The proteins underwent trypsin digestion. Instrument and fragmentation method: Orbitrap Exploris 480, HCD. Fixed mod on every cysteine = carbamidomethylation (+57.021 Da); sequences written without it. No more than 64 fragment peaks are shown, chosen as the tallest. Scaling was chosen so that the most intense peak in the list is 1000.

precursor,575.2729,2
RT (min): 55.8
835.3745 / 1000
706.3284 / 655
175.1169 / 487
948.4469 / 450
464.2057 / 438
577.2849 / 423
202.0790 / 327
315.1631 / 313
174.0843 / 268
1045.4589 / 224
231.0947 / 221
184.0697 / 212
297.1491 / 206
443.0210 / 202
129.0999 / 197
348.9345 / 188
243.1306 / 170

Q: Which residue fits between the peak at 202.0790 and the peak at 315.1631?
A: The difference is 113.0841, which corresponds to leucine or isoleucine (L/I), residue mass 113.0841.

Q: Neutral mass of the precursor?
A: 1148.531 Da, where the mass equals 2 times (m/z − 1.00728).

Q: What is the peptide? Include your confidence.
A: NSLEELSSDR
Confidence in the match: 0.99
Could also be: n/a

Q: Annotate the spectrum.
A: a2 at 174.0843; y1 at 175.1169; b2-H2O at 184.0697; b2 at 202.0790; int(LE) at 243.1306; b3-H2O at 297.1491; b3 at 315.1631; y4 at 464.2057; y5 at 577.2849; y6 at 706.3284; y7 at 835.3745; y8 at 948.4469

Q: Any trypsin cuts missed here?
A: No site was missed.

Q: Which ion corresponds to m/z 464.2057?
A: m/z 464.2057 is due to y4, that is, the last 4 residues (SSDR), charge 1+.

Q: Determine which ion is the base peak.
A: m/z 835.3745 is assigned as y7, that is, the last 7 residues (EELSSDR), charge 1+.